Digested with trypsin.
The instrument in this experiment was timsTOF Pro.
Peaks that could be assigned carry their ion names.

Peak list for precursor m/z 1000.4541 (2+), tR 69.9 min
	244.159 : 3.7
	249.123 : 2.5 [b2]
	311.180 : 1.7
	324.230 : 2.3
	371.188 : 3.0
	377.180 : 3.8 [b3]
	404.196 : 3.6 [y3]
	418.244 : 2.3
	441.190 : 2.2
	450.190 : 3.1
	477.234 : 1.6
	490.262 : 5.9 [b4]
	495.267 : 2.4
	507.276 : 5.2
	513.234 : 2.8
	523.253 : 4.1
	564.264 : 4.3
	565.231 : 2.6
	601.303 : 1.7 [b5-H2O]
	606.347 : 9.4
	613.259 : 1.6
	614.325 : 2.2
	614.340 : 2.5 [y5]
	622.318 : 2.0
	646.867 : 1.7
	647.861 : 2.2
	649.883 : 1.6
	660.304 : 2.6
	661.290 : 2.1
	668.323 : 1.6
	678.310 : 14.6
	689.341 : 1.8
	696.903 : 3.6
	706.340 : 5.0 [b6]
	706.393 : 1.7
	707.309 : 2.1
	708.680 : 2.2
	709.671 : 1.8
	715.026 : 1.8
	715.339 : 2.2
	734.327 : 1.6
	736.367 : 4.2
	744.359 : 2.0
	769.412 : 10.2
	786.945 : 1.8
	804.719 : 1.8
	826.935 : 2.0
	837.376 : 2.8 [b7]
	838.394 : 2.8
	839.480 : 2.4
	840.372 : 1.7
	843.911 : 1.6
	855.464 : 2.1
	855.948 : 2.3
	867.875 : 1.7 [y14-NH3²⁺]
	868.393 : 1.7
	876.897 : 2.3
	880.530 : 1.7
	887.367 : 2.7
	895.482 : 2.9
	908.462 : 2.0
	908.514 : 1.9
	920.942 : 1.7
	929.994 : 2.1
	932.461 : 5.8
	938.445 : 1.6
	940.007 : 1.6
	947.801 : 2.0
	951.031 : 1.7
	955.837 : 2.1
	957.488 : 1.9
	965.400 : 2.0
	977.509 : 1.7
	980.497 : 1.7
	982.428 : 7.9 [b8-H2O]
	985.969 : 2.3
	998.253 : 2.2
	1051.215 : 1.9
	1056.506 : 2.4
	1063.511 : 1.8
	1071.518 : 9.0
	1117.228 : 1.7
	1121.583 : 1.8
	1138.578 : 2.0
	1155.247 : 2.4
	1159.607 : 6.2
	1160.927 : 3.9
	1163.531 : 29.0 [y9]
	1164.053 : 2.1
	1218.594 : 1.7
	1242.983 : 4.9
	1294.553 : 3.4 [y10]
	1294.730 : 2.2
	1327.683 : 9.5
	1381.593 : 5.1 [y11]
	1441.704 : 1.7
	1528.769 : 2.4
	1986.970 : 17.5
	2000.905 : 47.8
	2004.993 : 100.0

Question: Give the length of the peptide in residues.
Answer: The peptide has 16 residues.

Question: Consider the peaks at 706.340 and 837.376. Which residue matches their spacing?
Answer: Subtraction gives 131.036, which matches the residue mass of methionine (M) (131.040).

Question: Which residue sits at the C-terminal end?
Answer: Residue: lysine (K).

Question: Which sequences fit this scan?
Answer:
1. TFQIESMYPEC(+57.02)PIC(+57.02)PK (0.99)